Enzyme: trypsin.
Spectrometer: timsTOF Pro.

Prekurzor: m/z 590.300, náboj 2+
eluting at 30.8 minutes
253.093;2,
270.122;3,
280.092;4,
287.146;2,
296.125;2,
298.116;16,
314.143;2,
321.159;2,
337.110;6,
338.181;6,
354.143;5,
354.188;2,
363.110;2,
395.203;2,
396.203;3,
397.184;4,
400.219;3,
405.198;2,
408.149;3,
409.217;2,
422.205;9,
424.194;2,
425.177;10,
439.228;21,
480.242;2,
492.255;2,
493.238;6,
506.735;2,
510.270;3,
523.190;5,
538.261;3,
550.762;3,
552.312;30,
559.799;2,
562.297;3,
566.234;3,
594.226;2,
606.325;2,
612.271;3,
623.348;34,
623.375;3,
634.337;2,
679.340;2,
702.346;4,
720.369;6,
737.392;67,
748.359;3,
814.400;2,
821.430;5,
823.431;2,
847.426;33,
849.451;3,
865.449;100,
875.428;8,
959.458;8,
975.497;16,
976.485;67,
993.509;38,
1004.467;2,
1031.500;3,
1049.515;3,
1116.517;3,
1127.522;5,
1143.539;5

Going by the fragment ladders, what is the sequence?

From precursor m/z 590.300 and charge 2+, the neutral mass comes to 1178.585 Da.

y series, read from the C-terminus, beginning at water plus a proton (19.018):
y2 338.181: +319.163 = a gap (could be R + Y, in either order)
y3 439.228: +101.047 = T
y4 552.312: +113.084 = L/I
y5 623.348: +71.036 = A
y6 737.392: +114.044 = N
y7 865.449: +128.057 = Q
y8 993.509: +128.060 = Q
Whole peptide (MH+) minus the last y ion: 186.08 = W

These singly charged ions give only part of the sequence: WQQNALT(319.163 Da). I and L are not distinguished.

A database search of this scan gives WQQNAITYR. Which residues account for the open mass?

YR weighs 319.164, for the gap of 319.163.
The peptide's calculated mass is 1178.583 Da.

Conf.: high, 99%
Peak assignments: 865.45: y7, 976.49: y8-17, 737.39: y6, 993.51: y8, 623.35: y5, 552.31: y4, 439.23: y3, 975.50: y8-18, 298.12: b2-17, 422.21: y3-17, 720.37: y6-17, 338.18: y2, 400.22: internal NAIT, 314.14: internal QNA, 287.15: a2, 606.33: y5-17